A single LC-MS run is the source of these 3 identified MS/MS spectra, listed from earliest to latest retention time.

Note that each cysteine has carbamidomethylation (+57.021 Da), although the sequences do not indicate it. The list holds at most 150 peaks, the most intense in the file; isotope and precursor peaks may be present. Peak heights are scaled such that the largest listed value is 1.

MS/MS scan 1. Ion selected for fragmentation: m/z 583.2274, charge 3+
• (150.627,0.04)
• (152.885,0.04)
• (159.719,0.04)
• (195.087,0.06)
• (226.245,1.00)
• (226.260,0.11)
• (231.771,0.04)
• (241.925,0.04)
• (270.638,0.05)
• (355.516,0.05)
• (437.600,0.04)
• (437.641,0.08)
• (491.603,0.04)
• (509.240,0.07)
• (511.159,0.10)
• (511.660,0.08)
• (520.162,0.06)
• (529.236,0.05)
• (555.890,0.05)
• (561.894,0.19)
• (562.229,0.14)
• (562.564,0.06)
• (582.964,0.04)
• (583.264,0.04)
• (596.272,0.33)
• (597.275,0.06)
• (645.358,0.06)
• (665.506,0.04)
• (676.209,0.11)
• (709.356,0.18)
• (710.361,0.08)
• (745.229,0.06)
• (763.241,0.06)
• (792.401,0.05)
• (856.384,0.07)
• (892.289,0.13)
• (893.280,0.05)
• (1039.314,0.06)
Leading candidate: HGS(+79.97)AGADSEM(+15.99)LSM(+15.99)SQK
Probability correct: 90%
Fragment ions: 596.272 y5, 561.894 p-CH4SO(3+), 709.356 y6, 562.229 p-CH4SO(3+)+i, 892.289 b9, 676.209 b7, 511.159 b10-H2O(2+), 710.361 y6+i, 437.641 b9-H2O(2+), 511.660 b10-H2O(2+)+i, 509.240 y4, 856.384 y7, 597.275 y5+i, 520.162 b10(2+), 745.229 b8-H2O, 645.358 y6-CH4SO, 763.241 b8, 1039.314 b10, 562.564 p-CH4SO(3+)+2i, 195.087 b2

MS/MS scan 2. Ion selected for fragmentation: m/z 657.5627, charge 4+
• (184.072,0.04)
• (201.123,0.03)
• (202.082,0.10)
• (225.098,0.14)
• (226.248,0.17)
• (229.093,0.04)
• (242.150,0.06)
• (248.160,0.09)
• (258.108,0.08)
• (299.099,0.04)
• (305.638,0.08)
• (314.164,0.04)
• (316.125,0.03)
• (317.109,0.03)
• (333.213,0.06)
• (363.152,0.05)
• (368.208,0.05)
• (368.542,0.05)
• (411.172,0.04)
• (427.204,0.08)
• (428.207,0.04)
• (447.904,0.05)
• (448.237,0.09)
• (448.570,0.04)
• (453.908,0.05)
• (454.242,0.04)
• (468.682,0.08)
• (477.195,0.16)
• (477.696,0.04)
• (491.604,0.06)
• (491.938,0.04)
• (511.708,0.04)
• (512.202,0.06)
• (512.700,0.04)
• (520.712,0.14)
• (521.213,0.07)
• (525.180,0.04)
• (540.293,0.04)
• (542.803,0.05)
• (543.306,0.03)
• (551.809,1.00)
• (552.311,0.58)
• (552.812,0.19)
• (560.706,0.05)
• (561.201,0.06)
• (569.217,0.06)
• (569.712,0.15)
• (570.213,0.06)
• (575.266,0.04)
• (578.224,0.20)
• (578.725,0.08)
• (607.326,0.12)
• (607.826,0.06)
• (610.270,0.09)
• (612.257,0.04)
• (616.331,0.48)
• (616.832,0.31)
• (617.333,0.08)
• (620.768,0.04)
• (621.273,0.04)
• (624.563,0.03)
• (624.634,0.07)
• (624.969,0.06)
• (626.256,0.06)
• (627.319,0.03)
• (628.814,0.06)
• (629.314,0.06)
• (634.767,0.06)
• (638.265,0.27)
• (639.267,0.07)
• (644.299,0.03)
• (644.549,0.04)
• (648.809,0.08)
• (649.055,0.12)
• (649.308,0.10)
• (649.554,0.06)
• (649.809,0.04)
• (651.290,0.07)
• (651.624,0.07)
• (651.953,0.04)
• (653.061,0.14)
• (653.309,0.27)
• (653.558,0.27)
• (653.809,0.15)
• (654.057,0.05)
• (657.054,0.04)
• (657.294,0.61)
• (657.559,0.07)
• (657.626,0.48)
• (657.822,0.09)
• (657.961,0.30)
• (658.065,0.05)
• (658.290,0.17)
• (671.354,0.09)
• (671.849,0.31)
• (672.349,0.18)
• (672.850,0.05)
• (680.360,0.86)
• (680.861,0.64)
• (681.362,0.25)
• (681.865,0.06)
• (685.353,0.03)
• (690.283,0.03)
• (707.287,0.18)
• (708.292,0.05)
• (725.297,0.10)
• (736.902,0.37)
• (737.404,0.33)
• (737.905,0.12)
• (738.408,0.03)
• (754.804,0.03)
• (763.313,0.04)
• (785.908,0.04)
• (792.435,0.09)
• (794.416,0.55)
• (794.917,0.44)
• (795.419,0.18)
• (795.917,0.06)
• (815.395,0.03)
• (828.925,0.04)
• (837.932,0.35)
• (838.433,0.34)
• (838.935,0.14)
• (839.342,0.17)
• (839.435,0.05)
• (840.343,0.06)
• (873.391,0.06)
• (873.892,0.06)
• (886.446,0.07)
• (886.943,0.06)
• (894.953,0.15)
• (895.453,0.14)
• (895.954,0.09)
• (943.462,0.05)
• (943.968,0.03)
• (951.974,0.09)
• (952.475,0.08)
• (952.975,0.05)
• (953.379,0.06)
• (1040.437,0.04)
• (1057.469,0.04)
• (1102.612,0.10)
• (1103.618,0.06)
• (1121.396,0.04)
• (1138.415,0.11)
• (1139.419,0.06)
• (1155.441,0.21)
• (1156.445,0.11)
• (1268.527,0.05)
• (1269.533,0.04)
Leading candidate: SRS(+79.97)NLSNNSDIQEPGRPPAGHSVK
Probability correct: 95%
Other contenders: S(+79.97)RSNLSNNSDIQEPGRPPAGHSVK - 5%
The doubt is over which residue is modified.
Fragment ions (first sequence): 551.809 y11(2+), 680.360 y13(2+), 680.861 y13(2+)+i, 552.311 y11(2+)+i, 794.416 y15(2+), 616.331 y12(2+), 794.917 y15(2+)+i, 736.902 y14(2+), 837.932 y16(2+), 838.433 y16(2+)+i, 737.404 y14(2+)+i, 671.849 y13-NH3(2+), 616.832 y12(2+)+i, 653.309 p-NH3(4+), 653.558 p-NH3(4+)+i, 638.265 b5, 681.362 y13(2+)+2i, 1155.441 b10, 578.224 b10(2+), 552.812 y11(2+)+2i, 707.287 b6-H2O, 795.419 y15(2+)+2i, 672.349 y13-NH3(2+)+i, 839.342 b7, 477.195 b8(2+), 653.809 p-NH3(4+)+2i, 894.953 y17(2+), 569.712 b10-NH3(2+), 225.098 int(HS), 520.712 b9(2+), 895.453 y17(2+)+i, 653.061 p-H2O(4+), 838.935 y16(2+)+2i, 607.326 y12-H2O(2+), 737.905 y14(2+)+2i, 1138.415 b10-NH3, 1156.445 b10+i, 1102.612 y11, 725.297 b6, 202.082 int(SN), 671.354 y13-H2O(2+), 610.270 a5, 895.954 y17(2+)+2i, 951.974 y18(2+), 792.435 y8, 952.475 y18(2+)+i, 617.333 y12(2+)+2i, 258.108 int(QE), 578.725 b10(2+)+i, 468.682 b8-NH3(2+), 427.204 b4-H3PO4, 521.213 b9(2+)+i, 639.267 b5+i, 657.559 p(4+), 886.446 y17-NH3(2+), 795.917 y15(2+)+3i, 840.343 b7+i, 607.826 y12-H2O(2+)+i, 953.379 b8, 634.767 b11(2+), 681.865 y13(2+)+3i, 512.202 b9-NH3(2+), 569.217 b10-H2O(2+), 491.604 y14(3+), 886.943 y17-NH3(2+)+i, 1103.618 y11+i, 626.256 b11-NH3(2+), 333.213 y3, 570.213 b10-NH3(2+)+i, 1139.419 b10-NH3+i, 242.150 int(IQ), 1268.527 b11, 708.292 b6-H2O+i, 952.975 y18(2+)+2i, 654.057 p-NH3(4+)+3i, 542.803 y11-H2O(2+), 368.208 y11(3+), 672.850 y13-NH3(2+)+2i, 453.908 y13(3+), 363.152 b6(2+), 368.542 y11(3+)+i, 943.462 y18-NH3(2+), 839.435 y16(2+)+3i, 511.708 b9-H2O(2+), 454.242 y13(3+)+i, 491.938 y14(3+)+i, 299.099 int(NSD-H2O), 540.293 b5-H3PO4, 763.313 b13(2+), 828.925 y16-H2O(2+), 411.172 b7-H2O(2+), 477.696 b8(2+)+i, 229.093 int(NN), 428.207 b4-H3PO4+i, 785.908 y15-NH3(2+), 512.700 b9-NH3(2+)+i, 1269.533 b11+i, 184.072 int(SN-H2O), 525.180 b4, 1057.469 b10-H3PO4, 314.164 b6-H3PO4(2+), 317.109 int(NSD), 754.804 b13-NH3(2+), 627.319 b6-H3PO4, 201.123 int(LS), 943.968 y18-NH3(2+)+i, 543.306 y11-H2O(2+)+i, 690.283 b12-NH3(2+), 738.408 y14(2+)+3i, 316.125 int(SNN)

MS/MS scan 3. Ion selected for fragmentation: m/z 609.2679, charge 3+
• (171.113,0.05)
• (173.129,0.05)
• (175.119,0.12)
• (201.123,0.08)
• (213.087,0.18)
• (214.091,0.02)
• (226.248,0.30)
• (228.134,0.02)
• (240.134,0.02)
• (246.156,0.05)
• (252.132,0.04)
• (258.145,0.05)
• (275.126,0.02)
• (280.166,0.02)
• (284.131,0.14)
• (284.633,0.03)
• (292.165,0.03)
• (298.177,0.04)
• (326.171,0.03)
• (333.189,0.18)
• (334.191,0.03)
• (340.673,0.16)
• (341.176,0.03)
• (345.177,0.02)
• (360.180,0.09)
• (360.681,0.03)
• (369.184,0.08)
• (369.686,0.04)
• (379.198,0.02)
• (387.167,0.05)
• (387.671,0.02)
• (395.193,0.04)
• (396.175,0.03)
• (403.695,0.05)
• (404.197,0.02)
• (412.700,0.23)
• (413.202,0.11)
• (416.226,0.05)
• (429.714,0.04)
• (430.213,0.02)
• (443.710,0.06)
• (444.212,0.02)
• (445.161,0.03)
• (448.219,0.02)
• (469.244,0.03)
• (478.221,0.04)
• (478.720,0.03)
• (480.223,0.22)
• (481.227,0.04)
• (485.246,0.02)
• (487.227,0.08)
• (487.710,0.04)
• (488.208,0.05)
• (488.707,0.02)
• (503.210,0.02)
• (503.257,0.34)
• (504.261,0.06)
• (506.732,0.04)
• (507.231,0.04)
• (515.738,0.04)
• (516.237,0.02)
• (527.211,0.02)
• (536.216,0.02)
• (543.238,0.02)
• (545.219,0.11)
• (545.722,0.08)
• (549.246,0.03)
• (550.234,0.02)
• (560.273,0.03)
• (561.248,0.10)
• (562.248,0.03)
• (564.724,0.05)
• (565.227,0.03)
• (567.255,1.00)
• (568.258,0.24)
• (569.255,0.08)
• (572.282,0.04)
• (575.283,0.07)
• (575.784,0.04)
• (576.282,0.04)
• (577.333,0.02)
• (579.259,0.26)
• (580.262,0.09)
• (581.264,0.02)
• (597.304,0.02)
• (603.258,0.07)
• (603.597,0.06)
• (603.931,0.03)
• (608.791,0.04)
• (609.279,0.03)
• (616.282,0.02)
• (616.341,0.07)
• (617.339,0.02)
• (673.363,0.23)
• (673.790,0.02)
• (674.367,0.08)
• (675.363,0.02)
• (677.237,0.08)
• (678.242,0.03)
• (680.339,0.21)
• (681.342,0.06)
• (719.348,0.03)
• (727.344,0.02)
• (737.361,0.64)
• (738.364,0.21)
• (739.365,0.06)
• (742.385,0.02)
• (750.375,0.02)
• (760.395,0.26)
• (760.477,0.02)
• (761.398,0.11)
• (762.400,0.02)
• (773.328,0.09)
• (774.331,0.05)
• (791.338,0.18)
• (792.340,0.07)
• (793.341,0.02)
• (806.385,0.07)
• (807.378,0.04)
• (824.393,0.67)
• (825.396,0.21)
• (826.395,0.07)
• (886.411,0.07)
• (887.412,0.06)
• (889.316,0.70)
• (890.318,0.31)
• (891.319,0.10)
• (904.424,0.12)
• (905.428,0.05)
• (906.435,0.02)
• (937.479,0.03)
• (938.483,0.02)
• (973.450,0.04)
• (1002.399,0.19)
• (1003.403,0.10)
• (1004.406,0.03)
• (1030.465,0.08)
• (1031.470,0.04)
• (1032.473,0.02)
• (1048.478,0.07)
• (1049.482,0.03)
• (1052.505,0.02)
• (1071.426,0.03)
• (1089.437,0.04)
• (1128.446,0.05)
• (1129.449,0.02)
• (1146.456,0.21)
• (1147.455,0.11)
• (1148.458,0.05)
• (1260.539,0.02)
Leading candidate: KYSS(+79.97)MPDISGLSM(+15.99)SAR
Probability correct: 90%
Other contenders: KYS(+79.97)SMPDISGLSM(+15.99)SAR - 10%
The doubt is over which residue is modified.
Fragment ions (first sequence): 567.255 y5, 889.316 b7, 824.393 y8, 737.361 y7, 503.257 y5-CH4SO, 890.318 b7+i, 579.259 b5-H3PO4, 760.395 y8-CH4SO, 568.258 y5+i, 673.363 y7-CH4SO, 412.700 y8(2+), 480.223 y4, 738.364 y7+i, 825.396 y8+i, 1146.456 b10, 680.339 y6, 1002.399 b8, 791.338 b7-H3PO4, 333.189 y3, 213.087 int(PD), 340.673 y6(2+), 284.131 y5(2+), 904.424 b8-H3PO4, 175.119 y1, 761.398 y8-CH4SO+i, 545.219 b9(2+), 413.202 int(PDIS), 1147.455 b10+i, 891.319 b7+2i, 1003.403 b8+i, 360.180 y7-H2O(2+), 580.262 b5-H3PO4+i, 677.237 b5, 674.367 y7-CH4SO+i, 369.184 y7(2+), 545.722 b9(2+)+i, 201.123 int(IS), 806.385 y8-H2O, 792.340 b7-H3PO4+i, 826.395 y8+2i, 1048.478 b10-H3PO4, 575.283 y11(2+), 616.341 y6-CH4SO, 603.258 p-H2O(3+), 504.261 y5-CH4SO+i, 603.597 p-H2O(3+)+i, 681.342 y6+i, 739.365 y7+2i, 258.145 int(ISG), 171.113 int(GL), 1128.446 b10-H2O, 403.695 y8-H2O(2+), 246.156 y2, 173.129 int(IS-CO), 1148.458 b10+2i, 905.428 b8-H3PO4+i, 416.226 y4-CH4SO, 564.724 b10-H2O(2+), 369.686 y7(2+)+i, 575.784 y11(2+)+i, 481.227 y4+i, 252.132 y5-CH4SO(2+), 1089.437 b9, 576.282 y11(2+)+2i, 937.479 y9, 565.227 b10-H2O(2+)+i, 1004.406 b8+2i, 284.633 y5(2+)+i, 1071.426 b9-H2O, 719.348 y7-H2O, 445.161 b7(2+), 341.176 y6(2+)+i, 326.171 int(PDI), 292.165 b2, 469.244 y9(2+), 603.931 p-H2O(3+)+2i, 678.242 b5+i, 334.191 y3+i, 549.246 y5-H2O, 360.681 y7-H2O(2+)+i, 1049.482 b10-H3PO4+i, 396.175 b7-H3PO4(2+), 536.216 b9-H2O(2+), 448.219 b4-H3PO4, 793.341 b7-H3PO4+2i, 404.197 y8-H2O(2+)+i, 240.134 int(ISG-H2O), 1052.505 y10, 617.339 y6-CH4SO+i, 550.234 y5-NH3, 1129.449 b10-H2O+i, 379.198 b3, 214.091 int(PD)+i, 275.126 y5-H2O(2+), 581.264 b5-H3PO4+2i, 762.400 y8-CH4SO+2i, 345.177 int(SGLS), 673.790 b12(2+), 938.483 y9+i, 906.435 b8-H3PO4+2i

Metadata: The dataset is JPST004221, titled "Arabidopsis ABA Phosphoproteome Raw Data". Material from Arabidopsis thaliana was analysed. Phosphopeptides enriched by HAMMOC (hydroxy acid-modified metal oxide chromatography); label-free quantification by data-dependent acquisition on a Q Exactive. Sample conditions: strain: Col-0; genotype: wild type; material: root; treatment: abscisic acid (ABA); dose: 50 µM; time: 0 min; extract: phosphopeptide enrichment (HAMMOC). Digestion protease: trypsin. Instrument and fragmentation method: Q Exactive, HCD.